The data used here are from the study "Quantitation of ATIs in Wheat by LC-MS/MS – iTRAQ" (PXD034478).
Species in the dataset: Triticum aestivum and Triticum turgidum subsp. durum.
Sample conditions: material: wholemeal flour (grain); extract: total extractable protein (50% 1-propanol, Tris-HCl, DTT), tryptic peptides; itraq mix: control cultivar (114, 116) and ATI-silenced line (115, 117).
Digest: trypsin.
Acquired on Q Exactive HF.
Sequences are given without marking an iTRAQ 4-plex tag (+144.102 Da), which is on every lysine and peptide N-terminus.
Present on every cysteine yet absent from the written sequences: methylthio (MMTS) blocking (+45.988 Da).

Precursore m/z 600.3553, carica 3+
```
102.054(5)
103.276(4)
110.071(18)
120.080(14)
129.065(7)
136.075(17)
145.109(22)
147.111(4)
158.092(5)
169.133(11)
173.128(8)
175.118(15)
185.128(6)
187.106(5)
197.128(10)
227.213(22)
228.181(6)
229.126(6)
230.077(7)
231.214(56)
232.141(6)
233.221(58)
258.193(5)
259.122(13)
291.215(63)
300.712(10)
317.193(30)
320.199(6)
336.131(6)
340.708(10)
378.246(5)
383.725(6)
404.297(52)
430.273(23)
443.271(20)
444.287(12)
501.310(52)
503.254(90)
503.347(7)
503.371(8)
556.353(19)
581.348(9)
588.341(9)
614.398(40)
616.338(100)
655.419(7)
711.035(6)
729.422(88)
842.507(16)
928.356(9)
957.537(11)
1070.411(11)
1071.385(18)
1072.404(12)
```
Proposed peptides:
- ATADLLLGADNPVIK: 99%
Elemental formula: C75[13C]6H139N19[15N]2O24
Error: -0.2 ppm
Intensity explained: 49%
Cleavages seen: 9 of 14
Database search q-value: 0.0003
Identified fragments:
- int(GA), 129.065
- intact tag, 145.109
- int(PV-CO), 169.133
- int(PV), 197.128
- int(DN), 230.077
- y1, 291.215
- y4²⁺, 300.712
- b2, 317.193
- y2, 404.297
- b4, 503.254
- y3, 503.371
- a5, 588.341
- b5, 616.338
- b6, 729.422
- b7, 842.507
- y8, 957.537